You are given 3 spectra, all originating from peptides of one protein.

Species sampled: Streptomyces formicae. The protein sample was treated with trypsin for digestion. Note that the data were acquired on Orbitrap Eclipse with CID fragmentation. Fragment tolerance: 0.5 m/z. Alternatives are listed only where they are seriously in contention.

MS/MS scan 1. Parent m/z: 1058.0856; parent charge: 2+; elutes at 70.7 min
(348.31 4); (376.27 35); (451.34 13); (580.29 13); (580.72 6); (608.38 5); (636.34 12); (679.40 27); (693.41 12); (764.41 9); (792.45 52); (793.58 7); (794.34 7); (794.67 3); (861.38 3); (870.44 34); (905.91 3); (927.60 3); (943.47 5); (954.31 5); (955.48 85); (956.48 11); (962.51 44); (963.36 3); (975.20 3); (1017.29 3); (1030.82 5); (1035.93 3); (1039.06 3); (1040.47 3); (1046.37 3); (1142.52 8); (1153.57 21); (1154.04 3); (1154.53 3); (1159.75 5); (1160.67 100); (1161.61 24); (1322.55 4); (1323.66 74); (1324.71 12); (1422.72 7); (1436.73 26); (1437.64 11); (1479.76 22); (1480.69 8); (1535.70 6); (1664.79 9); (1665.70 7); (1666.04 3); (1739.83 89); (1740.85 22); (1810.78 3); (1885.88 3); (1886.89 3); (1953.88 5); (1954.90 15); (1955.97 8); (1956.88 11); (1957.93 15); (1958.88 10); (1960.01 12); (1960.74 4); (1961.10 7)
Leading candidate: (+304.21)-APYGVYPTPADVEK(+304.21)
Certainty: 0.99
Other possibilities: nothing close
Fragment assignments: 348.31 a1, 376.27 b1, 451.34 y1, 580.29 y2, 580.72 y8(2+), 608.38 a3, 636.34 b3, 679.40 y3, 693.41 b4, 764.41 a5, 792.45 b5, 793.58 b5 isotope, 861.38 y13-H2O(2+), 870.44 y13(2+), 927.60 a6, 955.48 b6, 956.48 b6 isotope, 962.51 y6, 963.36 y6 isotope, 1142.52 y8-H2O, 1153.57 b8, 1160.67 y8, 1161.61 y8 isotope, 1323.66 y9, 1324.71 y9 isotope, 1422.72 y10, 1436.73 b11, 1437.64 b11 isotope, 1479.76 y11, 1480.69 y11 isotope, 1535.70 b12, 1664.79 b13, 1665.70 b13 isotope, 1739.83 y13, 1740.85 y13 isotope

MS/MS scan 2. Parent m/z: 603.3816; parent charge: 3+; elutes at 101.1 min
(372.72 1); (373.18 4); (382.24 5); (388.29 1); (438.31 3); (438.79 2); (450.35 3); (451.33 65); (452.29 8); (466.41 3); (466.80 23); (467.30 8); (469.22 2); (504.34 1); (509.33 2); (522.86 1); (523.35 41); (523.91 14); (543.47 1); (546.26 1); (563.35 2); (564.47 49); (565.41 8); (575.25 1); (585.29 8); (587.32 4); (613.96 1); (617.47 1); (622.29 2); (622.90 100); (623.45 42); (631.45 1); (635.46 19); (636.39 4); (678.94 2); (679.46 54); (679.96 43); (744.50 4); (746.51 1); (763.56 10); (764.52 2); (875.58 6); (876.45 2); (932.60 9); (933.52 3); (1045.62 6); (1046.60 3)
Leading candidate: (+304.21)-LAAALMGIQAIK(+304.21)
Certainty: 0.99
Other possibilities: nothing close
Fragment assignments: 382.24 y4(2+), 438.31 b6(2+), 451.33 y1, 452.29 y1 isotope, 466.80 b7(2+), 523.35 b8(2+), 564.47 y2, 565.41 y2 isotope, 587.32 b9(2+), 622.90 b10(2+), 631.45 b4, 635.46 y3, 636.39 y3 isotope, 679.46 b11(2+), 744.50 b5, 763.56 y4, 764.52 y4 isotope, 875.58 b6, 876.45 b6 isotope, 932.60 b7, 1045.62 b8, 1046.60 b8 isotope

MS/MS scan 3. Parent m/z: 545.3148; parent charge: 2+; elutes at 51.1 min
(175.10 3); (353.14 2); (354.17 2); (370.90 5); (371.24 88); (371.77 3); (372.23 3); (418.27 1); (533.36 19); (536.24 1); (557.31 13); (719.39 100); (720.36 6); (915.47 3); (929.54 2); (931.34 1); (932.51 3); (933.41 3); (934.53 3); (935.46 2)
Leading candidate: (+304.21)-LDADPVR
Certainty: 0.98
Other possibilities: nothing close
Fragment assignments: 175.10 y1, 371.24 y3, 418.27 b1, 533.36 b2, 557.31 y5, 719.39 b4, 720.36 b4 isotope, 915.47 b6

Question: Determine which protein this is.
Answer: Chorismate synthase (aroC, A0A291Q388).

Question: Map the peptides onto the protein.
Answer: APYGVYPTPADVEK (180-193), LDADPVR (194-200), LAAALMGIQAIK (253-264).

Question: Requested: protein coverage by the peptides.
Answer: Coverage 8% (33/397 residues).